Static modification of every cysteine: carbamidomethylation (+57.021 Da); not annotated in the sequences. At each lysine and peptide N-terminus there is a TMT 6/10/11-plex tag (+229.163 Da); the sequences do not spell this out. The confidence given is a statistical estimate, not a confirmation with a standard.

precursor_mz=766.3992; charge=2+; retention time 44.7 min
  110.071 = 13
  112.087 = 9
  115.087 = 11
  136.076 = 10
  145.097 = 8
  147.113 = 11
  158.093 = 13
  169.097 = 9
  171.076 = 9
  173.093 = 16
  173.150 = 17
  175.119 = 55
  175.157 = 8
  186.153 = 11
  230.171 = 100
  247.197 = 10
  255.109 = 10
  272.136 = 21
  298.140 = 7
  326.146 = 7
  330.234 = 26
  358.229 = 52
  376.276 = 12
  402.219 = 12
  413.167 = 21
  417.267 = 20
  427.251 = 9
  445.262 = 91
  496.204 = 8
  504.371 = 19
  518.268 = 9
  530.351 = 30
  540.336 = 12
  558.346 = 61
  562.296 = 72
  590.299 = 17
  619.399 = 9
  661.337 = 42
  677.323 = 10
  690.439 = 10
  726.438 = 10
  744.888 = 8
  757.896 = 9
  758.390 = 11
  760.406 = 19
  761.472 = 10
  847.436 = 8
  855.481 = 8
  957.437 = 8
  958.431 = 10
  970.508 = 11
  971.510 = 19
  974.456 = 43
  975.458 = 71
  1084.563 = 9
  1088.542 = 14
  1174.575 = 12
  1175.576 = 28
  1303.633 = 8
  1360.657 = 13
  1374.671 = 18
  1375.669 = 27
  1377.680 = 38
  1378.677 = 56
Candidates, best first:
- QSIPAEDTTANR: 0.99
Modifications: only the fixed ones
Theoretical neutral mass: 1530.7841 Da
Error: -0.2 ppm
Intensity explained: 54%
Precursor neutral mass: 1530.784 Da
Peak identities:
  110.071 = 13 <?>
  112.087 = 9 <imm R-NH3>
  115.087 = 11 <?>
  136.076 = 10 <?>
  145.097 = 8 <int(TA-CO)>
  147.113 = 11 <?>
  158.093 = 13 <y1-NH3>
  169.097 = 9 <int(PA)>
  171.076 = 9 <?>
  173.093 = 16 <int(TA)>
  173.150 = 17 <?>
  175.119 = 55 <y1>
  175.157 = 8 <?>
  186.153 = 11 <?>
  230.171 = 100 <intact tag>
  247.197 = 10 <?>
  255.109 = 10 <?>
  272.136 = 21 <y2-NH3>
  298.140 = 7 <int(PAE)>
  326.146 = 7 <?>
  330.234 = 26 <a1>
  358.229 = 52 <b1>
  376.276 = 12 <?>
  402.219 = 12 <?>
  413.167 = 21 <int(PAED)>
  417.267 = 20 <a2>
  427.251 = 9 <b2-H2O>
  445.262 = 91 <b2>
  496.204 = 8 <?>
  504.371 = 19 <?>
  518.268 = 9 <?>
  530.351 = 30 <a3>
  540.336 = 12 <b3-H2O>
  558.346 = 61 <b3>
  562.296 = 72 <y5>
  590.299 = 17 <?>
  619.399 = 9 <?>
  661.337 = 42 <?>
  677.323 = 10 <y6>
  690.439 = 10 <?>
  726.438 = 10 <b5>
  744.888 = 8 <?>
  757.896 = 9 <?>
  758.390 = 11 <?>
  760.406 = 19 <?>
  761.472 = 10 <?>
  847.436 = 8 <?>
  855.481 = 8 <b6>
  957.437 = 8 <y9-NH3>
  958.431 = 10 <?>
  970.508 = 11 <b7>
  971.510 = 19 <?>
  974.456 = 43 <y9>
  975.458 = 71 <?>
  1084.563 = 9 <?>
  1088.542 = 14 <?>
  1174.575 = 12 <y11>
  1175.576 = 28 <?>
  1303.633 = 8 <?>
  1360.657 = 13 <?>
  1374.671 = 18 <?>
  1375.669 = 27 <?>
  1377.680 = 38 <?>
  1378.677 = 56 <?>

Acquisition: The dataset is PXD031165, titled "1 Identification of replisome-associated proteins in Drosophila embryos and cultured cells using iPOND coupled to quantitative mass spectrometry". Biological source: Drosophila melanogaster. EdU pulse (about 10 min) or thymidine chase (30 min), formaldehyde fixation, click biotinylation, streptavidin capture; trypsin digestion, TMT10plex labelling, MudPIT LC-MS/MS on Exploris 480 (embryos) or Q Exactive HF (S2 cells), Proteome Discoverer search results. Recorded for this sample: extract: iPOND streptavidin pull-down of EdU-labelled nascent chromatin; multiplexed conditions: EdU pulse and thymidine chase replicates. Proteolysis was carried out with trypsin. Note that fragmentation was by HCD.